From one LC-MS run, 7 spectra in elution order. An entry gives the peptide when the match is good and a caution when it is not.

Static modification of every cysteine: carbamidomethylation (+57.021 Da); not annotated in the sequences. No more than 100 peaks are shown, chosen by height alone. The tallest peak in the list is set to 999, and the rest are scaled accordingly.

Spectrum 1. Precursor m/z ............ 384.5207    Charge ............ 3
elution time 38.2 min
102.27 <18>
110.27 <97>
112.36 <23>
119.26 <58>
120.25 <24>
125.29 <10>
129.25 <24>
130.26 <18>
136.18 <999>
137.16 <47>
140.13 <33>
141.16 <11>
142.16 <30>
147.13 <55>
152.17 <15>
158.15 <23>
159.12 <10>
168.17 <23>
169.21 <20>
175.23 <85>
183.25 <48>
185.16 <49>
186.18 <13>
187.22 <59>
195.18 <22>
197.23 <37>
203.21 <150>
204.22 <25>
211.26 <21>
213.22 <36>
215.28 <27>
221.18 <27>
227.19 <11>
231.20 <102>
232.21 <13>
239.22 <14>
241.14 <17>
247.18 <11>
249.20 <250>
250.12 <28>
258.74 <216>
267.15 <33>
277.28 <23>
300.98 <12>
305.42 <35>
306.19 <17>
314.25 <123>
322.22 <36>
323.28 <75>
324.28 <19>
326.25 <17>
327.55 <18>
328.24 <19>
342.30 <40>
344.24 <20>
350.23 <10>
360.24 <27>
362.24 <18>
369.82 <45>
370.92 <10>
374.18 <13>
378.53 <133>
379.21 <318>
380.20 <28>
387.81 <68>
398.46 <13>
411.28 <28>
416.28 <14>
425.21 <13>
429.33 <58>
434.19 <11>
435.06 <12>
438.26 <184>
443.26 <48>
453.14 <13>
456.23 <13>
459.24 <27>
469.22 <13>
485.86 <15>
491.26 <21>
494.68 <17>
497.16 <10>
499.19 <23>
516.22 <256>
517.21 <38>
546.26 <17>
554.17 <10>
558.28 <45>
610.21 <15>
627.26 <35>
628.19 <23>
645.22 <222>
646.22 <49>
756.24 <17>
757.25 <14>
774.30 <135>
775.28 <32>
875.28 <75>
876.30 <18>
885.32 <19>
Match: YLTEEHGFR (prob. 99%)
Interpreted peaks: imm(Y) 136.18 | y3 379.21 | y4 516.22 | a2 249.20 | y5 645.22 | y4++ 258.74 | y7++ 438.26 | y6 774.30 | y5-H2O++ 314.25 | imm(H) 110.27 | y1 175.23 | y7 875.28 | y5++ 323.28 | y5 iso1 646.22 | y4 iso1 517.21 | y2 322.22 | y6 iso1 775.28 | y3 iso1 380.20 | b3-H2O 360.24 | y7 iso1 876.30

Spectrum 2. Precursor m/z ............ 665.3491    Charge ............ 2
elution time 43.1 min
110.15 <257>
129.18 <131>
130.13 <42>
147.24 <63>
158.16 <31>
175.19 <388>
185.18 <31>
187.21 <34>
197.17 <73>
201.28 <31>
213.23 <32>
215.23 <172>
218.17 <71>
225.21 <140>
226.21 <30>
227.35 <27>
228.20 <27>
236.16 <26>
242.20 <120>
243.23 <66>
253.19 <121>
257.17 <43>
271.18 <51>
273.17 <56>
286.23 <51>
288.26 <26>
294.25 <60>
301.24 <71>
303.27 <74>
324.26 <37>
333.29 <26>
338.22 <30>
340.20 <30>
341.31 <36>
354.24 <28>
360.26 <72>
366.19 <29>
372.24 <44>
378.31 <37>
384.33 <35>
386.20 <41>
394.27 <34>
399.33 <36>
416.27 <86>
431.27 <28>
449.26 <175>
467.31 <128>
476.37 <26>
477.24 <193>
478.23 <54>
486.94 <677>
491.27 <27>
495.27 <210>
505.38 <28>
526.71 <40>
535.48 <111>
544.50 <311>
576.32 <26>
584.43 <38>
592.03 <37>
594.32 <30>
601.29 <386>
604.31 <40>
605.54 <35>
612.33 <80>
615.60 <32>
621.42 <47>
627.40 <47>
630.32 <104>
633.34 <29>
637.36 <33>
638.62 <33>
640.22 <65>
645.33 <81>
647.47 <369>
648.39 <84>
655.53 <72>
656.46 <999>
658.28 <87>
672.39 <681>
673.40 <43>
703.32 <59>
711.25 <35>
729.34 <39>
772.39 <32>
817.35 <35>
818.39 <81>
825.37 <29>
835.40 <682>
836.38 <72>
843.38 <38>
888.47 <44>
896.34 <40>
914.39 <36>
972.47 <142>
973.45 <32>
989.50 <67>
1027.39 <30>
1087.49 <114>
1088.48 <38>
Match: ELDHYANALKR (prob. 99%)
Interpreted peaks: parent-H2O++ 656.46 | y7 835.40 | y6 672.39 | y8++ 486.94 | y1 175.19 | y5 601.29 | y9++ 544.50 | imm(H) 110.15 | b4 495.27 | b4-H2O 477.24 | a2 215.23 | y8 972.47 | b2-H2O 225.21 | a4 467.31 | y9 1087.49 | y9-H2O++ 535.48 | b5 658.28 | y3 416.27 | y7-NH3 818.39 | y2 303.27 | y7 iso1 836.38 | b5-H2O 640.22 | b4-H2O iso1 478.23 | y6 iso1 673.40 | b8-H2O 896.34 | b6 729.34 | y9 iso1 1088.48 | b7 843.38 | b8 914.39 | b6-H2O 711.25 | y8 iso1 973.45 | b9 1027.39 | b3-H2O 340.20 | b7-H2O 825.37

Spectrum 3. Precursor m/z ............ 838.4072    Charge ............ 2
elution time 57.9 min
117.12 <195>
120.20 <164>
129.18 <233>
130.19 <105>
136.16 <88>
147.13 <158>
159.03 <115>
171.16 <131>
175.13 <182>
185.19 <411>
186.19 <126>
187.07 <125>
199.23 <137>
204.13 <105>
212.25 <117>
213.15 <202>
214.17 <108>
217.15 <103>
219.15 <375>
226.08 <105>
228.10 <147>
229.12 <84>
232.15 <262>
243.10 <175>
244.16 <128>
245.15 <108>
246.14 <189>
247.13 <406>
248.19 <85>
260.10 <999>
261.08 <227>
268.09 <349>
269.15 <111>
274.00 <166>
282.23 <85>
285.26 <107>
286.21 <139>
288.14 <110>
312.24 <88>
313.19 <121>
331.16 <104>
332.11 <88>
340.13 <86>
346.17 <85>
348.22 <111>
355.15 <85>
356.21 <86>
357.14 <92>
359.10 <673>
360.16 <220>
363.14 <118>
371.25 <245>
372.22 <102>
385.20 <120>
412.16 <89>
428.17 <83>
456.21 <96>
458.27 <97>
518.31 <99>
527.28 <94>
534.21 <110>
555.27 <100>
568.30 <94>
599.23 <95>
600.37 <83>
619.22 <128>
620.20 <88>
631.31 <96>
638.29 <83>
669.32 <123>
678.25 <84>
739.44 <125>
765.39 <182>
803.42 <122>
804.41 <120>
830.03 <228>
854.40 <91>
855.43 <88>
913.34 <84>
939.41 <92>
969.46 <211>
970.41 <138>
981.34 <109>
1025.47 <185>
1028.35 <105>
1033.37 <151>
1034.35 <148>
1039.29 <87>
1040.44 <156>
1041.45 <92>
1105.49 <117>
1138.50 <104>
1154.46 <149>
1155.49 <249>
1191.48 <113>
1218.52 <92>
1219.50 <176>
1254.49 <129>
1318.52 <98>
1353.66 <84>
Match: VCVVNADDALTM(ox)PVR (prob. 99%)
Interpreted peaks: b2 260.10 | b3 359.10 | a2 232.15 | y3 371.25 | b3 iso1 360.16 | y1 175.13 | b10-NH3 1040.44 | y9 1033.37 | y5 619.22 | y7 803.42 | a3 331.16 | b5-NH3 555.27 | y4 518.31 | b4 458.27 | b10-NH3 iso1 1041.45 | y11 1218.52

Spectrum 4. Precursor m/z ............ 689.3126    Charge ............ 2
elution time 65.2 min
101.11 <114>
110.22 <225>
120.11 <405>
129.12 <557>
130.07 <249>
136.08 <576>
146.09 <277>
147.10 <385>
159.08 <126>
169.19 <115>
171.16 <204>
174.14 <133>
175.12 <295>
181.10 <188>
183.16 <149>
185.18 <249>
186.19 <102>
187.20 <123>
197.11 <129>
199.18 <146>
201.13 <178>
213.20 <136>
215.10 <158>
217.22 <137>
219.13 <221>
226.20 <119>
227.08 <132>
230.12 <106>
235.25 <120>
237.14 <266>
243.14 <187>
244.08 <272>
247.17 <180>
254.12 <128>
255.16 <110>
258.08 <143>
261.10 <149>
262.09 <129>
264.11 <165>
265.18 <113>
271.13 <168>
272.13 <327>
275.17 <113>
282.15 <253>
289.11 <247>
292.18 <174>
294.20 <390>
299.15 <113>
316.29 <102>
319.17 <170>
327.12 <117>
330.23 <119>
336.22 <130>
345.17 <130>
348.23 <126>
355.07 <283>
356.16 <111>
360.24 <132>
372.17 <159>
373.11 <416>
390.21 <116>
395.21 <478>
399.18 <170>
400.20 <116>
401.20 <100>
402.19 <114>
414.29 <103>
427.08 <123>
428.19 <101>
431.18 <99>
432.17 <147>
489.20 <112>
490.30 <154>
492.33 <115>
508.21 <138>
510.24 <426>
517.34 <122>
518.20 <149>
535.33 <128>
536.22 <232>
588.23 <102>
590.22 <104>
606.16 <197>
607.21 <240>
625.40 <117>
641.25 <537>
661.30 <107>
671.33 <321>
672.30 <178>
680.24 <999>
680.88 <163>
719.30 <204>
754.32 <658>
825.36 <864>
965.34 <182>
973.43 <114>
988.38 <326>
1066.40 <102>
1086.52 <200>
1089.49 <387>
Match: QCTYALMDTFK (prob. 99%)
Interpreted peaks: parent-H2O++ 680.24 | y7 825.36 | y6 754.32 | imm(Y) 136.08 | y1-H2O 129.12 | y5 641.25 | y3 395.21 | y4 510.24 | b3-NH3 373.11 | imm(F) 120.11 | y2 294.20 | y9 1089.49 | y1 147.10 | b2-NH3 272.13 | y8 988.38 | b2 289.11 | b5-NH3 607.21 | b4-NH3 or y9-H2O++ 536.22 | b6-H2O 719.30 | b5-H2O 606.16 | b8-H2O 965.34 | b2-H2O 271.13 | b3-H2O 372.17 | a2 261.10 | y10++ 625.40 | b3 390.21 | a1 101.11 | b9-H2O 1066.40

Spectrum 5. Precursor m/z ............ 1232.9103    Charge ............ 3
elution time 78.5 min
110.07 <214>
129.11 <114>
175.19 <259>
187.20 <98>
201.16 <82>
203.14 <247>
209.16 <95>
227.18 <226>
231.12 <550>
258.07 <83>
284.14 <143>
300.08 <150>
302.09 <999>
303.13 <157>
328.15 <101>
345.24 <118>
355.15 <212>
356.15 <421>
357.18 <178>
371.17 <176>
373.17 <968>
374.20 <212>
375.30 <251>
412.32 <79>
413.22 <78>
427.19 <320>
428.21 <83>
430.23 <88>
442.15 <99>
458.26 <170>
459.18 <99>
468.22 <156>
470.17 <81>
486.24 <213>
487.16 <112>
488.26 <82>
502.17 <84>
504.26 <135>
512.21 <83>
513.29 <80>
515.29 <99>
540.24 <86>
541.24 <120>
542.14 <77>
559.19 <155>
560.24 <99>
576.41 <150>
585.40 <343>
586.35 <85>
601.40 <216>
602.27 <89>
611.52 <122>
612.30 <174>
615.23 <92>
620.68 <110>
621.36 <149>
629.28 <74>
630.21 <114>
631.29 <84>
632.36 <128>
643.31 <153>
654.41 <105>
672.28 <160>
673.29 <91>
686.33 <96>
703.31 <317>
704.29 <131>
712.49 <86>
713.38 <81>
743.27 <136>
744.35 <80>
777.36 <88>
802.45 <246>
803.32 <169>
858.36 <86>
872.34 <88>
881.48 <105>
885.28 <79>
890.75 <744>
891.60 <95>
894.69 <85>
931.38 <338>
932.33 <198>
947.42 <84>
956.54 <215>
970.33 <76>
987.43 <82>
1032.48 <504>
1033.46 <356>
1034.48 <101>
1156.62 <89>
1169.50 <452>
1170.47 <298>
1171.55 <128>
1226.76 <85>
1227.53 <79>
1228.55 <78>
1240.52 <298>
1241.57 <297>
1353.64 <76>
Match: TEAAIDAADEKIENGEEMPEEAIAHTEVAQESIR (prob. 99%)
Interpreted peaks: b3 302.09 | b4 373.17 | y16++ 890.75 | b2 231.12 | y9 1032.48 | y10 1169.50 | y9 iso1 1033.46 | y10++ 585.40 | y8 931.38 | y6 703.31 | y11 1240.52 | y1 175.19 | y3 375.30 | a2 203.14 | y7 802.45 | b6 601.40 | imm(H) 110.07 | b5 486.24 | b4 iso1 374.20 | b4-H2O 355.15 | y8 iso1 932.33 | a5 458.26 | b7 672.28 | b5-H2O 468.22 | b3-H2O 284.14 | b8 743.27 | y4 504.26 | y6 iso1 704.29 | y5 632.36 | y6-NH3 686.33 | b7 iso1 673.29 | b6 iso1 602.27 | y14++ 777.36 | b9 858.36 | b10 987.43 | b8 iso1 744.35 | b10-NH3 970.33 | y12 1353.64

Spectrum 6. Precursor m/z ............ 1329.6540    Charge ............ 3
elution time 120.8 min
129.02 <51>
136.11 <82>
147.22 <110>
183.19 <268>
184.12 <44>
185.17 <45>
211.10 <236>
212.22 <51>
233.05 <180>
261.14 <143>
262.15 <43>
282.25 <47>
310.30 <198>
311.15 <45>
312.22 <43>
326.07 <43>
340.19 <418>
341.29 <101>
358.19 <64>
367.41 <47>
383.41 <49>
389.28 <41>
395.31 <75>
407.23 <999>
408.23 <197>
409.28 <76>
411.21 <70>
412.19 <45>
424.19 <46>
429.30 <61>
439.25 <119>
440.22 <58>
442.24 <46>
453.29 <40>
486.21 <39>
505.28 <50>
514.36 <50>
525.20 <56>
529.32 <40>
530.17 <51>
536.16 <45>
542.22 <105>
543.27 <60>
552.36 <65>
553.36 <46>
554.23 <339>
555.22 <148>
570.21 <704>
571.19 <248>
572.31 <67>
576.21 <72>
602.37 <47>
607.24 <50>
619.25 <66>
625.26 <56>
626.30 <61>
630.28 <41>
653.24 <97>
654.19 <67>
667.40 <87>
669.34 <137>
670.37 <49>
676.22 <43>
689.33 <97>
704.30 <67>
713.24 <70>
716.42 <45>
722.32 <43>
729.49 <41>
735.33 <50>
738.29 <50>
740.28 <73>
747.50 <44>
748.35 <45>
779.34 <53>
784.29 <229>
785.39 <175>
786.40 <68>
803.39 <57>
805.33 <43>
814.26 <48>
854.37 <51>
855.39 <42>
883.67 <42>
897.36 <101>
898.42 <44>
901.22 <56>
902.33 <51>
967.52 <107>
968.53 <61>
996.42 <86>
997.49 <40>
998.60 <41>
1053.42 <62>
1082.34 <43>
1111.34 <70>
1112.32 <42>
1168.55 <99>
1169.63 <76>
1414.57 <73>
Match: IAPIFFNTMEDAGALPIEVDVSNLNM(ox)GDVIDVYPYK (prob. 70%); alternatively IAPIFFNTM(ox)EDAGALPIEVDVSNLNMGDVIDVYPYK (prob. 20%)
Interpreted peaks under the best match: y3 407.23 | y4 570.21 | y4 iso1 571.19 | y6 784.29 | y2 310.30 | y3 iso1 408.23 | y5 669.34 | b5 542.22 | y7 897.36 | y10 1168.55 | b6 689.33 | y8 996.42 | imm(Y) 136.11 | y10 iso1 1169.63 | b4 395.31 | b7 803.39 | y1-H2O 129.02 | y5 iso1 670.37 | b3 282.25 | b2 185.17 | y7 iso1 898.42 | y8 iso1 997.49

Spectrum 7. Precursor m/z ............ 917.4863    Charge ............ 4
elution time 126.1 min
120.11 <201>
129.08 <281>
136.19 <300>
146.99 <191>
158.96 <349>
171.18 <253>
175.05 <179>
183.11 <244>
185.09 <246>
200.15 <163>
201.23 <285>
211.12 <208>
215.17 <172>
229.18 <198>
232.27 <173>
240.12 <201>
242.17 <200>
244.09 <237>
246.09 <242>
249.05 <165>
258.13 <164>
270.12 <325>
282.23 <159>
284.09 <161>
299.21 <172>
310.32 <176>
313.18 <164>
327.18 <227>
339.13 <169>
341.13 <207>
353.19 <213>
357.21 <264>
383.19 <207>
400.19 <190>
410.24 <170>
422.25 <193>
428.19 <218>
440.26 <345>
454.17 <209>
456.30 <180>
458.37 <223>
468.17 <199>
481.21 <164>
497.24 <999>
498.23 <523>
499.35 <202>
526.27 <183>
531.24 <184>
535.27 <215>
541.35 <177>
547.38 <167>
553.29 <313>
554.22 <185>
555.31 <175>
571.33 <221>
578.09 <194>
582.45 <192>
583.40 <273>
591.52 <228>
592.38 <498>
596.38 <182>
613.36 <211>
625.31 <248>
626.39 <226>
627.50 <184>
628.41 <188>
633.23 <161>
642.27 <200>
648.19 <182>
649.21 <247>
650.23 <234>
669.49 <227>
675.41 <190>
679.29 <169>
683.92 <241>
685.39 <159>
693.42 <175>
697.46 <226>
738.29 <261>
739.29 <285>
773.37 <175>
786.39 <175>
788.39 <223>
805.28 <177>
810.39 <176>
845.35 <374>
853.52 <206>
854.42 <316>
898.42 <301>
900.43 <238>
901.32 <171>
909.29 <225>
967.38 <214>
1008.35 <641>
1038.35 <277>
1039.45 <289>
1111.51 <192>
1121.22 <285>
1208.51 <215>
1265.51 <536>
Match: LGCINHAMLTALAVEQAGLPLVGWIANDIQPPGAR (prob. 99%)
Interpreted peaks: y5 497.24 | imm(W) 158.96 | y10 1038.35 | y7 or a7 738.29 | b2 171.18 | y6 625.31 | y2 246.09 | b13++ 683.92 | y17++ 909.29 | y9 967.38 | y8 853.52 | b10 1111.51 | y4 400.19 | y1 175.05 | b3-H2O or y6++ 313.18

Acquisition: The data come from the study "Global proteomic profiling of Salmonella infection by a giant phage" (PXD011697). This one is from Salmonella phage SPN3US. Sample conditions: material: cells; medium: M9CA medium with glucose. The sample was digested using trypsin. Data were collected on Orbitrap Fusion Lumos. Fragment m/z values are accurate only to about 0.5.